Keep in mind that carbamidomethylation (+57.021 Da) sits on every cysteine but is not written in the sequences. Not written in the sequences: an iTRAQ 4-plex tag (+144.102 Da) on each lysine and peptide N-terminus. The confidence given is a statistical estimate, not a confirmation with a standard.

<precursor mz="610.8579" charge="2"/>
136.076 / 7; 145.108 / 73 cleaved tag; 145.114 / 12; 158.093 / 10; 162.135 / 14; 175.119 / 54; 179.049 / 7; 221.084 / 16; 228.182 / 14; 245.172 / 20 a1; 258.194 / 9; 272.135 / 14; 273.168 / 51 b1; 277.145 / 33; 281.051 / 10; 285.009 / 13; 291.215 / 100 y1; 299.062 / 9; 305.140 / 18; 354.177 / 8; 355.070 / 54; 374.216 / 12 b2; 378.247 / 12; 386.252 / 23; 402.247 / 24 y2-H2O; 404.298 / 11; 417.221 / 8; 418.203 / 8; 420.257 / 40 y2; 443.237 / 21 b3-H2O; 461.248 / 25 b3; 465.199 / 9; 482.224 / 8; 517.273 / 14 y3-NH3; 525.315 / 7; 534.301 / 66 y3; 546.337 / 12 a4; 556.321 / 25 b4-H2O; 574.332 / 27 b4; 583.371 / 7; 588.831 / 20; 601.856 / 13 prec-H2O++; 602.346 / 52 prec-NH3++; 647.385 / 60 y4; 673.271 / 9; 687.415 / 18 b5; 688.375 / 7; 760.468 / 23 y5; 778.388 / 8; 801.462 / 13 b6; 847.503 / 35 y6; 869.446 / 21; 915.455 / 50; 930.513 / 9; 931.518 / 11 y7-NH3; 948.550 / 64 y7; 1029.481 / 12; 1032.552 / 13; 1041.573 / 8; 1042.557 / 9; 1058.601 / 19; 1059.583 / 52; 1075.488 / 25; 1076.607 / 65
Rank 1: QTSLLNEK
Estimated confidence: 99%
Other possibilities: none
Modifications: only the fixed ones; Chemical formula: C47[13C]6H93N13[15N]2O17; Calculated mass: 1219.7016 Da; Intensity explained: 52%; Backbone bonds with an ion: 7 of 7; Organism: Mus musculus; Neutral mass: 1219.701 Da; Order not shown by the fragments: none

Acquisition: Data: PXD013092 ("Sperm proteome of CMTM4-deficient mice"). Sample from Mus musculus. Experimental condition: material: sperm; itraq mix: Cmtm4 knockout and wild type. Digestion: trypsin. Run on Q Exactive.